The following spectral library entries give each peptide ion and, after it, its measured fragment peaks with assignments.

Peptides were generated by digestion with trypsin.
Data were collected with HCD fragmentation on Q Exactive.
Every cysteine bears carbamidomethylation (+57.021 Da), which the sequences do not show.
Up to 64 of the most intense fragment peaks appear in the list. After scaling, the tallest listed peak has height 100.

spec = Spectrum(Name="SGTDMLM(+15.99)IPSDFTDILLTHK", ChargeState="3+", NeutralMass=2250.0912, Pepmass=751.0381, masses=[157.097, 169.133, 171.113, 175.119, 180.102, 183.149, 185.092, 187.071, 187.144, 199.180, 200.103, 201.123, 212.103, 215.139, 217.082, 228.134, 229.118, 233.132, 233.165, 235.107, 239.114, 242.149, 243.134, 249.159, 261.126, 266.161, 277.154, 282.108, 284.172, 300.119, 300.156, 305.182, 334.174, 343.124, 358.160, 360.157, 361.135, 385.219, 416.178, 419.193, 428.287, 474.164, 491.247, 498.303, 587.247, 605.294, 611.388, 663.262, 687.379, 693.865, 718.373, 724.471, 734.283, 831.458, 839.499, 847.364, 865.377, 940.547, 972.531, 994.519, 1030.516, 1087.615, 1289.668, 1386.725], heights=[16, 23, 18, 28, 35, 18, 21, 18, 30, 20, 24, 37, 20, 45, 20, 20, 22, 59, 17, 18, 19, 16, 23, 25, 64, 20, 18, 20, 43, 54, 16, 21, 16, 35, 24, 18, 28, 41, 26, 20, 16, 18, 22, 39, 22, 29, 48, 29, 18, 58, 34, 28, 26, 18, 39, 16, 17, 37, 20, 35, 22, 20, 25, 100], ann=["", "", "", "", "", "", "", "", "", "", "", "", "", "", "", "", "", "", "", "", "", "", "", "", "", "y2-H2O", "", "int PSD-H2O", "y2", "int PSD", "", "", "", "b4-H2O", "", "int DML", "b4", "y3", "", "", "", "b5-H2O", "", "y4", "b6-H2O", "", "y5", "int PSDFTD", "", "y12++", "", "y6", "b7-H2O", "", "y7", "b8-H2O", "b8", "y8", "", "", "", "y9", "y11", "y12"])
Certainty: 95%
Alternatives: SGTDM(+15.99)LMIPSDFTDILLTHK (5%)

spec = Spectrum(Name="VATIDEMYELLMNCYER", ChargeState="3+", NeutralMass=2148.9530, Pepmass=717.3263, masses=[157.133, 169.097, 169.133, 171.113, 171.149, 175.119, 183.149, 185.128, 185.164, 186.124, 187.144, 197.128, 199.144, 199.180, 201.123, 211.144, 213.087, 215.138, 217.081, 217.137, 218.150, 227.175, 228.134, 229.118, 243.133, 245.077, 254.149, 265.118, 268.165, 272.160, 272.172, 275.080, 282.181, 293.113, 304.161, 330.166, 331.130, 367.234, 376.116, 387.193, 428.285, 467.224, 499.323, 541.291, 611.301, 627.256, 629.260, 629.315, 643.274, 724.275, 741.297, 760.355, 855.313, 872.337, 905.402, 985.421, 1034.447, 1035.450, 1052.459, 1098.504, 1135.599, 1136.597, 1227.546, 1390.604], heights=[8, 14, 12, 18, 10, 33, 7, 7, 4, 3, 11, 6, 15, 9, 8, 6, 4, 14, 3, 10, 9, 8, 3, 3, 3, 14, 15, 6, 4, 3, 5, 6, 3, 15, 7, 9, 7, 7, 10, 3, 15, 12, 4, 13, 7, 20, 9, 8, 6, 12, 79, 9, 7, 100, 7, 50, 9, 9, 14, 17, 8, 10, 12, 4], ann=["", "", "", "b2", "", "y1", "", "", "", "", "int TI-CO", "int TI-H2O", "", "int LL-CO", "int ID-CO", "", "", "int TI", "int DE-CO", "", "", "int LL", "", "int ID", "int EL", "int DE", "b3-H2O", "int YE-CO", "", "b3", "", "int NC", "", "int YE", "y2", "int TID", "", "b4-H2O", "int DEM", "", "", "y3", "", "", "b6-H2O", "y4", "", "b6", "", "y5-NH3", "y5", "b7", "y6-NH3", "y6", "b8-H2O", "y7", "b9-H2O", "b9-H2O isotope", "b9", "y8", "", "", "y9", "y10"])
Certainty: 99%

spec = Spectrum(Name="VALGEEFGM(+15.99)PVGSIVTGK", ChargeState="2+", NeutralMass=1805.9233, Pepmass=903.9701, masses=[129.102, 130.086, 136.076, 143.118, 147.113, 169.133, 171.113, 175.119, 185.128, 187.071, 201.123, 204.134, 207.113, 211.144, 215.139, 229.118, 235.107, 239.175, 254.150, 255.133, 258.144, 259.092, 270.181, 284.197, 286.139, 300.155, 305.182, 316.113, 341.182, 341.218, 371.192, 399.223, 404.250, 429.195, 436.255, 442.277, 454.264, 517.333, 553.334, 604.364, 661.387, 832.444, 857.508, 929.520, 937.510, 993.522, 997.568, 1004.547, 1014.536, 1016.554, 1061.566, 1080.551, 1111.101, 1131.577, 1144.639, 1195.583, 1208.635, 1232.625, 1274.676, 1296.624, 1337.673, 1345.709, 1460.745, 1524.746], heights=[38, 9, 17, 17, 18, 10, 51, 12, 8, 23, 8, 34, 11, 9, 8, 9, 15, 9, 9, 10, 8, 8, 11, 8, 18, 22, 63, 18, 9, 8, 8, 18, 39, 10, 11, 18, 10, 10, 12, 9, 43, 8, 100, 19, 17, 17, 25, 8, 15, 15, 30, 11, 28, 11, 16, 10, 17, 23, 9, 16, 8, 9, 9, 8], ann=["y1-H2O", "y1-NH3", "", "a2", "y1", "", "b2", "", "int AL", "int GE", "int SI", "y2", "", "", "", "", "", "", "int PVG", "", "int GSI", "int EE", "", "b3", "", "int LGE", "y3", "int GEE", "int PVGS", "b4", "int ALGE", "", "y4", "int LGEE", "", "", "int PVGSI", "y5", "int PVGSIV", "y6", "y7", "", "y9", "", "", "", "y11-CH4SO", "y10", "", "", "y11", "", "", "", "y12-CH4SO", "", "y12", "", "", "", "y13", "", "", ""])
Certainty: 99%

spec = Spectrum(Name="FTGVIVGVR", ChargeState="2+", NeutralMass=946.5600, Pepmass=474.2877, masses=[70.066, 72.081, 74.061, 84.081, 86.097, 101.071, 102.055, 107.050, 120.081, 129.102, 130.086, 136.076, 143.118, 147.113, 157.097, 158.092, 159.076, 169.134, 175.119, 176.107, 185.165, 186.091, 197.129, 199.181, 201.123, 203.118, 213.160, 219.113, 221.128, 226.119, 227.175, 231.113, 235.108, 249.123, 258.145, 260.197, 262.140, 270.180, 283.111, 288.134, 300.155, 306.145, 314.183, 331.209, 362.135, 375.224, 377.218, 402.242, 410.234, 416.234, 430.277, 442.214, 472.325, 494.272, 508.287, 543.362, 607.355, 637.325, 642.429, 684.317, 699.451, 706.423, 736.399, 800.499], heights=[23, 32, 22, 20, 71, 21, 3, 3, 100, 25, 15, 15, 3, 21, 3, 4, 4, 11, 17, 36, 22, 4, 9, 7, 4, 3, 13, 6, 39, 5, 3, 8, 3, 14, 4, 3, 10, 5, 5, 12, 3, 5, 5, 12, 3, 3, 6, 15, 5, 10, 14, 14, 3, 5, 4, 25, 12, 7, 3, 6, 42, 3, 7, 9], ann=["", "V immonium", "T immonium", "", "L/I immonium", "", "", "", "F immonium", "int GV-CO", "", "", "", "", "int GV", "y1-NH3", "int TG", "", "y1", "", "int VI-CO", "", "", "", "", "", "int VI", "", "a2", "", "", "b2-H2O", "", "b2", "int TGV", "", "", "int GVI", "", "b3-H2O", "", "b3", "y3-NH3", "y3", "", "", "", "", "", "", "y4", "", "", "", "", "y5", "", "", "y6", "", "y7", "", "", "y8"])
Certainty: 99%

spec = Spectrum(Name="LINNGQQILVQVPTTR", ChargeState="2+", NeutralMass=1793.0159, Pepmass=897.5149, masses=[175.119, 184.071, 199.180, 201.098, 212.066, 227.175, 228.134, 229.093, 269.087, 276.166, 286.114, 300.130, 303.141, 314.145, 341.218, 377.213, 380.119, 382.171, 397.146, 399.198, 414.172, 455.260, 456.256, 457.239, 474.266, 493.203, 495.256, 508.178, 510.229, 512.282, 525.204, 527.255, 529.308, 542.231, 573.334, 604.235, 606.288, 621.261, 623.313, 638.287, 640.339, 655.314, 684.366, 701.392, 717.318, 734.346, 751.371, 768.397, 800.461, 847.430, 864.456, 881.481, 913.545, 1026.629, 1137.664, 1154.687, 1265.722, 1282.747, 1339.768, 1453.810, 1550.826, 1551.829, 1567.852, 1691.910], heights=[10, 4, 23, 3, 4, 14, 5, 11, 5, 4, 8, 3, 4, 3, 10, 3, 3, 3, 7, 3, 6, 3, 4, 11, 100, 4, 5, 4, 4, 6, 5, 3, 3, 5, 28, 3, 3, 6, 7, 7, 4, 5, 4, 46, 3, 7, 11, 7, 43, 3, 8, 4, 65, 35, 6, 36, 4, 10, 20, 10, 3, 3, 8, 3], ann=["y1", "", "a2", "int NN-CO", "", "b2", "int IN", "int NN", "", "y2", "int NNG", "int NGQ", "", "int GQQ", "b3", "y3", "", "", "", "int INNG", "int NNGQ", "b4", "y4-H2O", "y4-NH3", "y4", "", "b5-NH3", "", "", "b5", "", "", "", "", "y5", "", "", "", "b6-NH3", "", "b6", "", "y6-NH3", "y6", "", "", "b7-NH3", "b7", "y7", "", "b8-NH3", "b8", "y8", "y9", "y10-NH3", "y10", "y11-NH3", "y11", "y12", "y13", "y14-NH3", "y14-NH3 isotope", "y14", ""])
Certainty: 99%

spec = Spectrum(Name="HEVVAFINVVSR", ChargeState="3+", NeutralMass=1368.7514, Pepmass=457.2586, masses=[102.055, 110.071, 112.087, 115.087, 120.081, 129.102, 130.086, 136.075, 141.102, 143.118, 147.113, 157.133, 158.092, 169.097, 171.149, 173.128, 175.119, 177.102, 185.165, 186.123, 199.180, 201.123, 213.159, 214.118, 227.175, 228.134, 233.164, 239.114, 245.124, 249.097, 262.150, 267.108, 301.187, 313.187, 343.208, 344.192, 348.166, 361.219, 366.176, 399.223, 404.731, 437.214, 437.250, 441.245, 446.272, 460.287, 465.245, 485.214, 487.283, 508.287, 536.282, 557.303, 574.330, 584.281, 585.297, 655.356, 670.386, 683.349, 687.413, 688.397, 700.440, 701.414, 796.432, 910.475], heights=[2, 29, 5, 5, 100, 17, 7, 12, 3, 6, 12, 5, 6, 3, 3, 5, 27, 6, 12, 16, 11, 3, 4, 11, 6, 8, 5, 4, 11, 3, 18, 27, 2, 4, 4, 5, 9, 46, 17, 3, 8, 7, 3, 3, 3, 24, 14, 4, 2, 5, 42, 17, 66, 11, 12, 10, 6, 39, 7, 12, 3, 3, 2, 3], ann=["E immonium", "H immonium", "R-NH3 immonium", "", "F immonium", "", "", "", "", "", "", "", "y1-NH3", "", "", "", "y1", "", "", "int NV-CO", "", "", "", "int NV", "", "int IN", "", "a2", "y2-NH3", "b2-H2O", "y2", "b2", "", "int NVV", "y3-H2O", "y3-NH3", "b3-H2O", "y3", "b3", "int EVVA", "", "", "a4", "", "", "y4", "b4", "", "", "a5", "b5", "y5-NH3", "y5", "", "", "a6", "y6-NH3", "b6", "y6", "", "", "", "b7", "b8"])
Certainty: 99%